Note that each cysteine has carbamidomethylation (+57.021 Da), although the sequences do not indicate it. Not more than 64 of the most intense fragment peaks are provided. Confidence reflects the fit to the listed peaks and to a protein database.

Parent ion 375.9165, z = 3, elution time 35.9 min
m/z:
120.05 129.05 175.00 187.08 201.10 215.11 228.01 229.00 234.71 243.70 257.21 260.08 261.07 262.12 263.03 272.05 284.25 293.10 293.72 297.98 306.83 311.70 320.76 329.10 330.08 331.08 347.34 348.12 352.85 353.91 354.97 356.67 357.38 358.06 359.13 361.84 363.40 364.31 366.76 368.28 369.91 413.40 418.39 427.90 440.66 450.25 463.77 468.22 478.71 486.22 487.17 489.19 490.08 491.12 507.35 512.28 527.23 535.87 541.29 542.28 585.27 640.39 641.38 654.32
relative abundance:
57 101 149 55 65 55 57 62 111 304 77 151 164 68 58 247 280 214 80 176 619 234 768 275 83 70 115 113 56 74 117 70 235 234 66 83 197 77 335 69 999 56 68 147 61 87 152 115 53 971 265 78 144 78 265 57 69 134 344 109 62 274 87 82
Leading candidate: VKLSIVLTPR (prob. 99%)
Elemental formula: C52H96N14O13; Matched intensity: 49%
Fragment assignments:
- 369.91: precursor-H2O+++
- 486.22: y4
- 320.76: b6++
- 541.29: b5
- 243.70: y4++
- 640.39: b6
- 487.17: y4 13C
- 272.05: y2
- 311.70: b6-H2O++
- 293.10: y5++
- 175.00: y1
- 427.90: b8++
- 468.22: y4-H2O
- 542.28: b5 13C
- 641.38: b6 13C
- 450.25: y8++
- 585.27: y5
- 228.01: b2
- 187.08: y3++

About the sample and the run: Recorded for this sample: run type: standard; material: synthetic tryptic peptide pool. The measurements used Orbitrap Fusion ETD as the mass spectrometer and CID for fragmentation. Fragment m/z values are accurate only to about 0.5. No biological sample was used; the peptides were synthesised.